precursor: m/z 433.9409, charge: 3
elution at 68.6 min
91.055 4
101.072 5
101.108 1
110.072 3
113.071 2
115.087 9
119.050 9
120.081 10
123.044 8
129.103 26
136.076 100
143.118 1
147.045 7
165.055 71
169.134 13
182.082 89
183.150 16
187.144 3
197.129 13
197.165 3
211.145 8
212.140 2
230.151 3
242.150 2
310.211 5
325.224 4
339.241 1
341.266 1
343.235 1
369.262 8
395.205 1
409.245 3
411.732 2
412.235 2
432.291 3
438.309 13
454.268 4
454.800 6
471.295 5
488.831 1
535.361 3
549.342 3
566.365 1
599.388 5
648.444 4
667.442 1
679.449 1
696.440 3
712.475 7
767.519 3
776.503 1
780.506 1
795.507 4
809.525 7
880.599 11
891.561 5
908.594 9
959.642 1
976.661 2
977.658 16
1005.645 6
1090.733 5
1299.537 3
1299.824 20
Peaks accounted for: {"Imm-Q": 101.072, "a1": 101.108, "Imm-Y": 136.076, "internal PV-CO": 169.134, "y1": 182.082, "internal LP-CO": 183.150, "internal PV": 197.129, "internal LP": 211.145, "b2-H2O": 212.140, "b2": 230.151, "internal LQ": 242.150, "internal PVL": 310.211, "b3-H2O": 325.224, "b3": 343.235, "internal KPVL": 438.309, "b4-NH3": 454.268, "b8(2+)": 454.800, "b4": 471.295, "b5": 599.388, "b6": 696.440, "a7": 767.519, "b7": 795.507, "a8": 880.599, "b8-NH3": 891.561, "b8": 908.594, "a9": 977.658, "b9": 1005.645}
Likeliest peptide: KTLQKPVLPLY [confident]
Modifications: none
Elemental formula: C63H106N14O15
Precursor error: +3.6 ppm
Explained intensity: 59%
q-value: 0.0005
Taxon: Homo sapiens
Observed mass: 1298.801 Da

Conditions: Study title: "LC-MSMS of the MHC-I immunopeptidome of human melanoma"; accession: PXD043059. The sample analysed here came from Homo sapiens. Sample conditions: extract: MHC class I immunoprecipitated peptides. The peptides were measured without protease digestion. Instrument = orbitrap.